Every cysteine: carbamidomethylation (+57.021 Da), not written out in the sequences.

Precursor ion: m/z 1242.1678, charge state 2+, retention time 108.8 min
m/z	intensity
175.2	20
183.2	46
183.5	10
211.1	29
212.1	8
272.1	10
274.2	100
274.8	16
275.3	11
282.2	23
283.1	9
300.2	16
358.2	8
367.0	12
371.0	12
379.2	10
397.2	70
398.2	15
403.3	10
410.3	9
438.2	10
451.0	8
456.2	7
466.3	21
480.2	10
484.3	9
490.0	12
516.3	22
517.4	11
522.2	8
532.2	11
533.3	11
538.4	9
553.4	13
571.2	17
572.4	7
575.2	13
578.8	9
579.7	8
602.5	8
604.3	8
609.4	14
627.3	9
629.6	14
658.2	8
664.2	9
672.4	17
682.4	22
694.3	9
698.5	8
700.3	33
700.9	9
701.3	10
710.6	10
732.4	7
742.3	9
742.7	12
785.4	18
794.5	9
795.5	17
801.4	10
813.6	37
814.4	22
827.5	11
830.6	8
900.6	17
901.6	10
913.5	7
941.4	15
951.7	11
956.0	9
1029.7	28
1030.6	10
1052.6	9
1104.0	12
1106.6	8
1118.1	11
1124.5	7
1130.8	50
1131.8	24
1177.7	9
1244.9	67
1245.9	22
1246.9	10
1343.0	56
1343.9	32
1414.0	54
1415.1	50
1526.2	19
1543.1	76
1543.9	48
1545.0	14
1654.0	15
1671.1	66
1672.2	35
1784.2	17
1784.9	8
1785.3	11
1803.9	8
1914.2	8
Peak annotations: 175.2 = y1 +R | 274.2 = y2 +V | 403.3 = y3 +E | 516.3 = y4 +L | 629.6 = y5 +L | 742.7 = y6 +L | 900.6 = y8 +SA | 1029.7 = y9 +E | 1130.8 = y10 +T | 1343.0 = y12 +VL | 1414.0 = y13 +A | 1543.1 = y14 +E | 1671.1 = y15 +Q | 1784.2 = y16 +L | 211.1 = b2 +PL | 282.2 = b3 +A | 397.2 = b4 +D | 484.3 = b5 +S | 571.2 = b6 +S | 700.3 = b7 +E | 941.4 = b9 +LQ | 379.2 = b4-H2O | 466.3 = b5-H2O | 553.4 = b6-H2O | 682.4 = b7-H2O | 1052.6 = b10-H2O | 1124.5 = b11-NH3 | 183.2 = a2 | 456.2 = a5 | 672.4 = a7 | 785.4 = a8 | 913.5 = a9 | 795.5 = b8-H2O or y7-H2O | 813.6 = y7 or b8 | 1654.0 = y15-NH3 or b16-NH3 | 398.2 = b4 M+1 | 572.4 = b6 M+1 | 901.6 = y8 M+1 | 1030.6 = y9 M+1 | 1131.8 = y10 M+1 | 1343.9 = y12 M+1 | 1415.1 = y13 M+1 | 1543.9 = y14 M+1 | 1672.2 = y15 M+1
Best hit: PLADSSELQEAVLTESALLLEVR [99%]
Molecular formula: C108H183N27O39 | Mass error: +1.8 ppm | Explained intensity: 65% | Measured neutral mass: 2482.321 Da | Residues the ladder does not order: P1-L2, V12-L13, S16-A17

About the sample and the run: Cleaved with trypsin. MS2 fragmentation method: HCD. Fragment tolerance: 0.5 m/z.